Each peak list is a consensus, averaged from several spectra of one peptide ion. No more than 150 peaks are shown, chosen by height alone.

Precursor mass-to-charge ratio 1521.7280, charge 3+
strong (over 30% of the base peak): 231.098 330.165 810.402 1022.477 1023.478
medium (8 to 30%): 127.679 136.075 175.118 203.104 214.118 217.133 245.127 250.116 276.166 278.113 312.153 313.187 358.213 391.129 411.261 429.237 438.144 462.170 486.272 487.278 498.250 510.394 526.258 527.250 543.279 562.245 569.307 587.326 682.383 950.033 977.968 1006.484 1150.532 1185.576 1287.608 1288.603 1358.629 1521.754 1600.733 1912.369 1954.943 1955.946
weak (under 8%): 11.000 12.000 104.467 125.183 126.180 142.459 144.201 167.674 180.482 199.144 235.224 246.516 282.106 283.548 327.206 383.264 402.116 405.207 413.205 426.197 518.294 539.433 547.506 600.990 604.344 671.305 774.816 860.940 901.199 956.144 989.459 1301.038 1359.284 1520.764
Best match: TEVVN[+0.9840]YC[+57.0215]TEAPFIQ[+0.9840]TLC[+57.0215]PTLVLGPGSINQAHQPDEYLETR
Reliability: 0.85
PTMs: deamidation on N5, carbamidomethylation on C7, deamidation on Q14 and carbamidomethylation on C17
Theoretical neutral mass: 4562.1621 Da
Matched intensity: 63%
Source protein: Acetylornithine deacetylase (argE, P23908)
Taxon: Escherichia coli
Stretches of unproven order: T1-E2, N5-L22, P24-I27, N28-Q29, P33-D34, E35-Y36
Ion assignments:
- 175.118: y1
- 276.166: y2
- 405.207: y3
- 203.104: y3++
- 518.294: y4
- 810.402: y6
- 1022.477: y8
- 1150.532: y9
- 1287.608: y10
- 1358.629: y11
- 1600.733: y13
- 1954.943: y17
- 977.968: y17++
- 1006.484: y18++
- 231.098: b2
- 330.165: b3
- 429.237: b4
- 671.305: y11-NH3++
- 312.153: b3-H2O
- 526.258: b5-H2O
- 199.144: internal VV
- 217.133: internal PF-CO
- 245.127: internal PF
- 358.213: internal PFI
- 383.264: internal LVLG
- 391.129: internal C[+57.0215]TE
- 411.261: internal PTLV
- 462.170: internal C[+57.0215]TEA
- 136.075: Y immonium
- 1023.478: y8 isotope
- 1288.603: y10 isotope
- 1955.946: y17 isotope

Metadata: The sample was sourced from Escherichia coli. The experiment used HCD for fragmentation.